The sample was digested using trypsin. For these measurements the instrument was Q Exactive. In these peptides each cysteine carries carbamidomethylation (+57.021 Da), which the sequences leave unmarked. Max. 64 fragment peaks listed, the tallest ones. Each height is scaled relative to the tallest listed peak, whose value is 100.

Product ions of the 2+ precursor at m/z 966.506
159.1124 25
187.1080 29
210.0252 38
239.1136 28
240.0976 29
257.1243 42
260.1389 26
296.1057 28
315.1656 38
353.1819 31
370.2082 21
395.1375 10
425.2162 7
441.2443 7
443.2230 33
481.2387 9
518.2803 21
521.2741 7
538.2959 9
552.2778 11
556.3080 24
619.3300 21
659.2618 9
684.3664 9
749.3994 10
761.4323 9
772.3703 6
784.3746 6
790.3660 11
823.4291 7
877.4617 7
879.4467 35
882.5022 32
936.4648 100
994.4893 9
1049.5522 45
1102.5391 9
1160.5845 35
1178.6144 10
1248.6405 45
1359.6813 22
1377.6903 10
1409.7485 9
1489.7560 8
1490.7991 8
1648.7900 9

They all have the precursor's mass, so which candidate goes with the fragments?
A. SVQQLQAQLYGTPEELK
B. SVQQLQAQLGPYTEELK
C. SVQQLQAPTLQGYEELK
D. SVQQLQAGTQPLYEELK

Option B: SVQQLQAQLGPYTEELK. b and y ion matches: 9 for A, 11 for B, 7 for C and 7 for D.

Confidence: near certain
Assigned peaks: y4 518.2803, y5 619.3300, y7 879.4467, y8 936.4648, y9 1049.5522, y11 1248.6405, b2 187.1080, b3 315.1656, b4 443.2230, b5 556.3080, b6 684.3664, y10-NH3 1160.5845, y12-NH3 1359.6813, b4-H2O 425.2162, b5-H2O 538.2959, a2 159.1124, internal QQ 257.1243, internal QQL 370.2082, internal QLQA 441.2443